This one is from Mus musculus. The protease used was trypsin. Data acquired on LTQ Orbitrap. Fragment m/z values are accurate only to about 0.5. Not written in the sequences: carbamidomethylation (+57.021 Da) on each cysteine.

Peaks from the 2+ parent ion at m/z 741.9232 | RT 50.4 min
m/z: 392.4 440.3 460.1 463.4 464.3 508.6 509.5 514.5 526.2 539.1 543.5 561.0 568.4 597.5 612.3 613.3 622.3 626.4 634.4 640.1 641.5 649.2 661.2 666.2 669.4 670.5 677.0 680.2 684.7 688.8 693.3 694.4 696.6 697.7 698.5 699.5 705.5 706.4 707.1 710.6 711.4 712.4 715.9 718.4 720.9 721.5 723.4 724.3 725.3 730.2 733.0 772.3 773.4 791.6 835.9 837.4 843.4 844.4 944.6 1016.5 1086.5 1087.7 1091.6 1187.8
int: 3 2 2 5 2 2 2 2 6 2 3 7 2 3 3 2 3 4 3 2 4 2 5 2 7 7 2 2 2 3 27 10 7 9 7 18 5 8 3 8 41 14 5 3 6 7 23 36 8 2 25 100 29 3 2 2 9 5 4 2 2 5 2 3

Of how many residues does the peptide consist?
The peptide has 15 residues.

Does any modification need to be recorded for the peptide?
Yes - a heavy SILAC label on R15.

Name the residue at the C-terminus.
R, that is, arginine.

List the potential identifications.
LLAVAATAPPDAPNR(+6)
Certainty: high
Other contenders: none

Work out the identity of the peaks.
y3+ at 392.4, y4+ at 463.4, y4+ 13C at 464.3, b7-H2O+ at 622.3, b8-H2O+ at 693.3, b8-H2O+ 13C at 694.4, b8+ at 711.4, b8+ 13C at 712.4, precursor-H2O++ at 733.0, y7+ at 772.3, y7+ 13C at 773.4, y8+ at 843.4, y8+ 13C at 844.4, y9+ at 944.6, y11+ at 1086.5, b12+ at 1091.6

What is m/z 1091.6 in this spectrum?
Assignment for m/z 1091.6: b12+, i.e. the first 12 residues (LLAVAATAPPDA), charge 1+.